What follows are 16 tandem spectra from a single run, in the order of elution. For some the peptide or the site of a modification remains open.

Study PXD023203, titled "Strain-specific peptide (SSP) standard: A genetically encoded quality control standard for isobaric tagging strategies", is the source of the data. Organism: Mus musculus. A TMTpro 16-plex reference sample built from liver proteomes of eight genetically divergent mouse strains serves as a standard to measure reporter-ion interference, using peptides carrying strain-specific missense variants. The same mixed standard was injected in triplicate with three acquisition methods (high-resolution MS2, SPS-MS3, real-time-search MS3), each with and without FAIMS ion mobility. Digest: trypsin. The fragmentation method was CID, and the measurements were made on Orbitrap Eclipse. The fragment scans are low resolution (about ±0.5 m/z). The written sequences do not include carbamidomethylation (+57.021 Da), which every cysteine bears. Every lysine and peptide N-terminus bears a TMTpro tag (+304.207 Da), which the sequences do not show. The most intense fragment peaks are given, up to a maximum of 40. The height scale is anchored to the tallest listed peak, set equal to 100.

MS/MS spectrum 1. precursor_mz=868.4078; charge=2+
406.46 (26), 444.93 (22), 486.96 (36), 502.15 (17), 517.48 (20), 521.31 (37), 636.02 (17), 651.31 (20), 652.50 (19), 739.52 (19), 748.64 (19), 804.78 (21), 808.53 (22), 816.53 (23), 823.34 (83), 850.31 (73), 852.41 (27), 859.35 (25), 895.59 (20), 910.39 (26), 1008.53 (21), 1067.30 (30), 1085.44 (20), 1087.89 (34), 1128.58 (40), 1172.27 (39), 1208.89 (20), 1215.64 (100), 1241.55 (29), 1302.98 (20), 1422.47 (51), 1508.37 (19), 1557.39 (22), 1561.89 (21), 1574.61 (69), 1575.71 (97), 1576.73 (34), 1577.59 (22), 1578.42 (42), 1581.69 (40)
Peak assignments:
651.31  y6
823.34  y8 +TA
910.39  y9 +S
1128.58  y11 +MS
1215.64  y12 +S
406.46  b1 +T
521.31  b2 +D
739.52  b4 +SM
1085.44  b8
1561.89  b13
808.53  b5-H2O
895.59  b6-H2O
1241.55  b10-H2O
859.35  precursor-H2O++
Putative peptide: TDSMSSTASSTSNR (prob. 0.99)
Calculated mass: 1734.8015 Da

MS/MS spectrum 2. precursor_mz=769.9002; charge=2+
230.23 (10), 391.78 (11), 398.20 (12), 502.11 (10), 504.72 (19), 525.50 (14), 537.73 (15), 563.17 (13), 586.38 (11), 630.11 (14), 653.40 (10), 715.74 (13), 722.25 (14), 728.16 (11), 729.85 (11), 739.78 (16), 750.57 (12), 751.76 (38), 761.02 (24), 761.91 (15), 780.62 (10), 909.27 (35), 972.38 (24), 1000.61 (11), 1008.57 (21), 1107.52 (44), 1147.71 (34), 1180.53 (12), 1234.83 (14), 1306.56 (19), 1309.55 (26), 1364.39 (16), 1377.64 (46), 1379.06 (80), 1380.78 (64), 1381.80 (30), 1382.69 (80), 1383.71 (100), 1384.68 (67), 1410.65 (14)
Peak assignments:
630.11  y5
1147.71  y9
909.27  b5
1008.57  b6 +V
1107.52  b7 +V
1364.39  b9 +QE
502.11  b2-H2O
761.02  precursor-H2O++
Putative peptide: SQCTQVVQER (prob. 0.90)
Calculated mass: 1537.7843 Da

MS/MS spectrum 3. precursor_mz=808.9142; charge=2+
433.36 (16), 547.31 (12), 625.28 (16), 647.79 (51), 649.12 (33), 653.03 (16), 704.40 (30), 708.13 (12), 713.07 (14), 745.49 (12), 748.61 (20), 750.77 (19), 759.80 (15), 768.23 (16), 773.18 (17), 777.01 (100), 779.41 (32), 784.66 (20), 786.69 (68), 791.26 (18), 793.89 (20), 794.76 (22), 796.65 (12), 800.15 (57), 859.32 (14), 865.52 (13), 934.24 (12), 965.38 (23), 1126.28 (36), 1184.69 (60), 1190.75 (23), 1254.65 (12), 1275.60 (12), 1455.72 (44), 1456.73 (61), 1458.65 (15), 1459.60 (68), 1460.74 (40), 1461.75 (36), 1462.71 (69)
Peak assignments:
865.52  y8
1184.69  y11 +GYV
433.36  b1 +Q
1254.65  b9
625.28  a3
800.15  precursor-H2O++
Putative peptide: QGYVTNTGETSR (prob. 0.90)
Calculated mass: 1615.8127 Da

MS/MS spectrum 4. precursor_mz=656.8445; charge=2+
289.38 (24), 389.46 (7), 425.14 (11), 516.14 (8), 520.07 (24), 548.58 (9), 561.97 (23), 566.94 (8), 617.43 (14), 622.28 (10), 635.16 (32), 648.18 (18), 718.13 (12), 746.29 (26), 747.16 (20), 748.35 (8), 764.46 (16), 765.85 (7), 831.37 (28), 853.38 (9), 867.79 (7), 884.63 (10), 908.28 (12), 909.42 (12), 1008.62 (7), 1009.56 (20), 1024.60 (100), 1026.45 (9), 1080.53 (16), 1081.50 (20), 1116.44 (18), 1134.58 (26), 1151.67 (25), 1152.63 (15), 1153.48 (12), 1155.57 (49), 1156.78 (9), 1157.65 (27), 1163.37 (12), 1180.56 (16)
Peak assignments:
289.38  y3 +GGR
617.43  b3 +AQL
746.29  b4 +E
1024.60  b6 +YD
1081.50  b7 +G
648.18  precursor-H2O++
Putative peptide: AQLEYDGGR (prob. 0.95)
Calculated mass: 1311.6744 Da

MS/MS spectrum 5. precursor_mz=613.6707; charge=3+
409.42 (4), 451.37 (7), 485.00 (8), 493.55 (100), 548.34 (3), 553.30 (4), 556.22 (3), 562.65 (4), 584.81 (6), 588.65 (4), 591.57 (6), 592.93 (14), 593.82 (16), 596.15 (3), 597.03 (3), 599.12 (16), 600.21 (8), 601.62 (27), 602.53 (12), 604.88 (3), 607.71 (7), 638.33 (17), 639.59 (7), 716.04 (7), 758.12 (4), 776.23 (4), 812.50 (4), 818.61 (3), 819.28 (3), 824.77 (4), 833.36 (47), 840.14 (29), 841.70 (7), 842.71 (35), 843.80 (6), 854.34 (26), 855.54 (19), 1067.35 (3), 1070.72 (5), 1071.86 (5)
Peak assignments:
409.42  y3 +PHR
493.55  y8++
601.62  y10++ +TD
638.33  b3 +AFD
854.34  b5 +TD
716.04  b10++
833.36  b12++ +PH
548.34  y4-NH3
Putative peptide: AFDTDIHAVRPHR (prob. 0.90)
Calculated mass: 1837.9872 Da

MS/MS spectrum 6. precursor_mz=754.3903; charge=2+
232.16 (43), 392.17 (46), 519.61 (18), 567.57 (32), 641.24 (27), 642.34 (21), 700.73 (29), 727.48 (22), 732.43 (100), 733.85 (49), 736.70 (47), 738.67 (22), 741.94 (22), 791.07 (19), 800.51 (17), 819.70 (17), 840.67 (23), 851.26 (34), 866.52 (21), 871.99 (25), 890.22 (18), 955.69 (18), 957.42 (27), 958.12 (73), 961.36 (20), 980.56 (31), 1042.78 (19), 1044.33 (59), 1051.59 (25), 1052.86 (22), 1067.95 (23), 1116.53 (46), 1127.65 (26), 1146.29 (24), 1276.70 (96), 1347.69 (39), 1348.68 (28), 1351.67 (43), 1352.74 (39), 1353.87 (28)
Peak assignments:
232.16  y2 +GR
890.22  y8
1116.53  y10 +PE
392.17  b1 +S
866.52  b5
1276.70  b9
Putative peptide: SPETFPTPDGR (prob. 0.90)
Calculated mass: 1506.7639 Da

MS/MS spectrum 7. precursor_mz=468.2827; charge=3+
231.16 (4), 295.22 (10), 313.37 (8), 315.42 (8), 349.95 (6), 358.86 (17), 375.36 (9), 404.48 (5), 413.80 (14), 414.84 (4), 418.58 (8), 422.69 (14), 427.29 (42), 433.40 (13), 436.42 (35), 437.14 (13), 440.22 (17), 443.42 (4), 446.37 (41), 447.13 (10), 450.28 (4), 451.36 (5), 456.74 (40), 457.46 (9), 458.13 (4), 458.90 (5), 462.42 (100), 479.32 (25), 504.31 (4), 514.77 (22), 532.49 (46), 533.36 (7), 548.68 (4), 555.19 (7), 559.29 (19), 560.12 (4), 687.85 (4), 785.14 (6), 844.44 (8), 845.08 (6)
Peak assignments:
375.36  y3 +VTR
446.37  y4 +A
436.42  y8++
433.40  b1 +Q
532.49  b2 +V
315.42  b3++ +P
358.86  b4++ +S
844.44  b5 +Q
422.69  b5++
479.32  b6++ +I
514.77  b7++ +A
413.80  b5-H2O++
462.42  precursor-H2O+++
533.36  b2 isotope
Putative peptide: QVPSQIAVTR (prob. 0.99)
Calculated mass: 1401.8265 Da

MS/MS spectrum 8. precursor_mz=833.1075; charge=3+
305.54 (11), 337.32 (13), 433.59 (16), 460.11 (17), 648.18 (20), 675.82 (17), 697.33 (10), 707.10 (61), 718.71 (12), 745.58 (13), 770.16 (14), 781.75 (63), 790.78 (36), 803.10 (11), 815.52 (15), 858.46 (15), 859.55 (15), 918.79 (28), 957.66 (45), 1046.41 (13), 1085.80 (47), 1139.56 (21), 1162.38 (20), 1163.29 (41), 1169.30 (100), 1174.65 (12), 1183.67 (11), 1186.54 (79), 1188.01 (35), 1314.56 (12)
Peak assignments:
745.58  y6
858.46  y7 +L
957.66  y8 +V
1085.80  y9 +Q
1186.54  y10 +T
790.78  y13++ +QHQ
433.59  b1 +Q
918.79  b5
460.11  b5++
1046.41  b6 +Q
1183.67  b7 +H
707.10  b9++ +QT
1162.38  b17++
781.75  y13-H2O++
Putative peptide: QNQQDQHQTQVLEQSILR (prob. 0.99)
Calculated mass: 2496.3006 Da

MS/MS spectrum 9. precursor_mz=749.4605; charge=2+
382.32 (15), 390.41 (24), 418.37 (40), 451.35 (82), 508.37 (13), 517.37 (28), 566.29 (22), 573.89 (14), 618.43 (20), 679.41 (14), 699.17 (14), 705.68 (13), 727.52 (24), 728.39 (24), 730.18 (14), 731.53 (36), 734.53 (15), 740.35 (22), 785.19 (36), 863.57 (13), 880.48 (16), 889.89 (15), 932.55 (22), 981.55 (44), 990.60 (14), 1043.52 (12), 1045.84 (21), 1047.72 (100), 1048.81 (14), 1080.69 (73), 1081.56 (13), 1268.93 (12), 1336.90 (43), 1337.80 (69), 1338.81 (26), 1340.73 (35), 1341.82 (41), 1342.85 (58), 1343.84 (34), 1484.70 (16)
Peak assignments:
451.35  y1 +K
566.29  y2 +D
679.41  y3 +L
880.48  y5 +SN
981.55  y6 +T
1080.69  y7 +V
418.37  b1 +I
517.37  b2 +V
618.43  b3 +T
932.55  b6 +SNL
1047.72  b7 +D
863.57  y5-NH3
390.41  a1
740.35  precursor-H2O++
1048.81  b7 isotope
1081.56  y7 isotope
Putative peptide: IVTSNLDK (prob. 0.99)
Calculated mass: 1496.9059 Da

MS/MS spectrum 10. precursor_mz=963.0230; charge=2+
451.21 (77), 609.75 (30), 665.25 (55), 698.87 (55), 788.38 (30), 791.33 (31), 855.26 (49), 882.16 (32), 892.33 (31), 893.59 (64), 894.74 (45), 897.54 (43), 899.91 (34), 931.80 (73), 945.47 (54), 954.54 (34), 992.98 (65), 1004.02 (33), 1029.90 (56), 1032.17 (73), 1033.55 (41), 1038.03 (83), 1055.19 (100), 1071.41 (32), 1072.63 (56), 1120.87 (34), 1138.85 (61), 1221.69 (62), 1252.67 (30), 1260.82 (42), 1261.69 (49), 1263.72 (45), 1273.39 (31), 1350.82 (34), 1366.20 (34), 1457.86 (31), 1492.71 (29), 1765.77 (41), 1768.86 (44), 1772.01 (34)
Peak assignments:
451.21  y1 +K
665.25  y3 +TL
893.59  y5 +ID
1252.67  y8 +DED
788.38  b5
894.74  y5 isotope
Putative peptide: EAPADEDIDTLK (prob. 0.90)
Calculated mass: 1924.0286 Da

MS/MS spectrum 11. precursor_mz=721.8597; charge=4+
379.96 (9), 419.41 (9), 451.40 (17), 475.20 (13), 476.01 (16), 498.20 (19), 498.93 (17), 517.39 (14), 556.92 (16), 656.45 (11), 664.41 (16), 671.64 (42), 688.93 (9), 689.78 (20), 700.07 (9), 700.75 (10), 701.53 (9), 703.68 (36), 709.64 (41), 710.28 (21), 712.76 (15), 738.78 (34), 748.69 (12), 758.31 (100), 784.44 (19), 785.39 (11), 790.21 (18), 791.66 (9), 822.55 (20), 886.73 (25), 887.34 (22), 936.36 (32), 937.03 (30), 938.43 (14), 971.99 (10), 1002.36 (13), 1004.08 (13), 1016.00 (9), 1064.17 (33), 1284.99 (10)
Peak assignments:
517.39  y5
700.75  y13++
822.55  y15++ +ED
886.73  y16++ +E
936.36  y17++ +V
971.99  y18++ +A
1064.17  y20++ +PS
709.64  y20+++
738.78  y21+++ +S
475.20  b2 +AV
556.92  b9++
671.64  b4 or y19-H2O+++
758.31  y14++ or b5
Putative peptide: AVPVSPSAVEEDEDEDGHTVVATAR (prob. 0.90)
Calculated mass: 2883.4059 Da

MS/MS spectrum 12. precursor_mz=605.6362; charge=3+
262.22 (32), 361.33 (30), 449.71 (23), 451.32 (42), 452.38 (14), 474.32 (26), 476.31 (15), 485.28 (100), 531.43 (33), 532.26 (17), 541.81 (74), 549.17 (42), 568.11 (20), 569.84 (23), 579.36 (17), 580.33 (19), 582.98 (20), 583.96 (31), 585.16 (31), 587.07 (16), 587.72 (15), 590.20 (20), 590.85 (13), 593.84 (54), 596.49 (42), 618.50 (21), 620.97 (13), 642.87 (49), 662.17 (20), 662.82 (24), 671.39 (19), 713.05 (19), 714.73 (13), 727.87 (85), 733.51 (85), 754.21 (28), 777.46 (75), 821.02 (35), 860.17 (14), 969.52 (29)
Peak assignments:
262.22  y2 +SR
361.33  y3 +V
474.32  y4 +L
531.43  y5 +G
618.50  y6 +S
733.51  y7 +D
969.52  b6
541.81  b7++ +L
642.87  b9++ +DS
671.39  b10++ +G
727.87  b11++ +L
777.46  b12++ +V
821.02  b13++ +S
Putative peptide: M[+15.9949]MADEALDSGLVSR (prob. 0.55); alternatively MM[+15.9949]ADEALDSGLVSR (prob. 0.45)
The peaks do not settle the modification site.

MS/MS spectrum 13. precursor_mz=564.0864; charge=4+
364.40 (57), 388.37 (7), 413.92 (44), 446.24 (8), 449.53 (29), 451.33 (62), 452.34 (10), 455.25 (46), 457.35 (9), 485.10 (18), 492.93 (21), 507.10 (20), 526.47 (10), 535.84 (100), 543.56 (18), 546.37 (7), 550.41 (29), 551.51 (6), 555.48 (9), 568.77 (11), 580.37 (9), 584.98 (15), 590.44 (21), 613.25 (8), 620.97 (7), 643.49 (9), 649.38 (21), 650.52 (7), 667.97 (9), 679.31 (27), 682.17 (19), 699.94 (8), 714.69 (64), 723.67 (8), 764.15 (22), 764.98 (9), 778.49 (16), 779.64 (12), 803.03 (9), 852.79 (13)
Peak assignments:
451.33  y1 +K
550.41  y2 +V
649.38  y3 +V
778.49  y4 +E
446.24  y5++ +I
543.56  y7++ +GH
643.49  y9++ +AE
714.69  y11++ +AA
764.15  y12++ +V
590.44  b3 +TAL
364.40  b4++ +H
413.92  b5++ +V
449.53  b6++ +A
584.98  b9++ +AAE
613.25  b10++ +G
682.17  b11++ +H
455.25  b11+++
803.03  b13++ +IE
535.84  b13+++
852.79  b14++ +V
452.34  y1 isotope
551.51  y2 isotope
650.52  y3 isotope
Putative peptide: TALHVAAAEGHIEVVK (prob. 0.99)
Calculated mass: 2252.3138 Da

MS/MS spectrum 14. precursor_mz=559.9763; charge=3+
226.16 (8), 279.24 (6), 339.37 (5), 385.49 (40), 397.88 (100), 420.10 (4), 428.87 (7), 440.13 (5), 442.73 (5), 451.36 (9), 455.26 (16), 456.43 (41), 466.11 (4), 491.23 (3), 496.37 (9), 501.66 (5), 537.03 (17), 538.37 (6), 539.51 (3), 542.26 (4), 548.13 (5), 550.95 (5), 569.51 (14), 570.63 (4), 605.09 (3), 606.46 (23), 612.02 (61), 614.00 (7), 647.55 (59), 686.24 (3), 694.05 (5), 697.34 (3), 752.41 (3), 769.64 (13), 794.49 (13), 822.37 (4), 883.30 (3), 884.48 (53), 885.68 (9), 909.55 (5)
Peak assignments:
385.49  y3 +PLR
456.43  y4 +A
569.51  y5 +L
794.49  y7 +PQ
397.88  y7++
909.55  y8 +D
455.26  y8++
537.03  y9++ +Y
606.46  b3 +DSV
769.64  b4 +Y
884.48  b5 +D
612.02  b8++ +PQL
647.55  b9++ +A
570.63  y5 isotope
Putative peptide: DSVYDPQLAPLR (prob. 0.99)
Calculated mass: 1676.9058 Da

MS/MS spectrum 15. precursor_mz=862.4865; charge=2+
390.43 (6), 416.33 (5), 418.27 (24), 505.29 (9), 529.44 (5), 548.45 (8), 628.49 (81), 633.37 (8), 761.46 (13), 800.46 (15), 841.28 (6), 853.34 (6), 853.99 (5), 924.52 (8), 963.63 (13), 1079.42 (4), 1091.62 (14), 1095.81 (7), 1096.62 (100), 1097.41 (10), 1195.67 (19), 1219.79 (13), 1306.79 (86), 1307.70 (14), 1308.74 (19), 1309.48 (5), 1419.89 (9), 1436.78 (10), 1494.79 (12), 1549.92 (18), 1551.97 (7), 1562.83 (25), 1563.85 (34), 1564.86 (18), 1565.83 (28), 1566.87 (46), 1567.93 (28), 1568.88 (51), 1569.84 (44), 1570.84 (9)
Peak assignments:
416.33  y3 +QIR
529.44  y4 +L
628.49  y5 +V
800.46  y7 +GD
963.63  y8 +Y
1091.62  y9 +Q
1219.79  y10 +Q
1306.79  y11 +S
418.27  b1 +L
505.29  b2 +S
633.37  b3 +Q
761.46  b4 +Q
924.52  b5 +Y
1096.62  b7 +GD
1195.67  b8 +V
1308.74  b9 +L
1436.78  b10 +Q
1549.92  b11 +I
1079.42  b7-NH3
1419.89  b10-NH3
390.43  a1
1307.70  y11 isotope
Putative peptide: LSQQYGDVLQIR (prob. 0.99)
Calculated mass: 1722.9589 Da

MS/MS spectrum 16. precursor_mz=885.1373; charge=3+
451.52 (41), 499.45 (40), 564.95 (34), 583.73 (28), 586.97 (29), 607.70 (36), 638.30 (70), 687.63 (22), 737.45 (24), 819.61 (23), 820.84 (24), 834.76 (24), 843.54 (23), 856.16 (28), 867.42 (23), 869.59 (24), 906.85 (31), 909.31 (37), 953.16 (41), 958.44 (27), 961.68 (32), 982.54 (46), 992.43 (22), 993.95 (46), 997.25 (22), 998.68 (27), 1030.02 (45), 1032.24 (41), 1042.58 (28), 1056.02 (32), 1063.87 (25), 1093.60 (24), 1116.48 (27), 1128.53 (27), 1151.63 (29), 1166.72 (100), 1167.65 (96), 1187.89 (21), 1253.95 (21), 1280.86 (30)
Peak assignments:
1166.72  y10
583.73  y10++
997.25  b6
1128.53  b7 +M
867.42  y7-H2O
819.61  b12-H2O++
1093.60  b17-H2O++
998.68  y8 or b15++
Putative peptide: EMLGDFMFVIPALQVAHFQR (prob. 0.90)
Calculated mass: 2652.3881 Da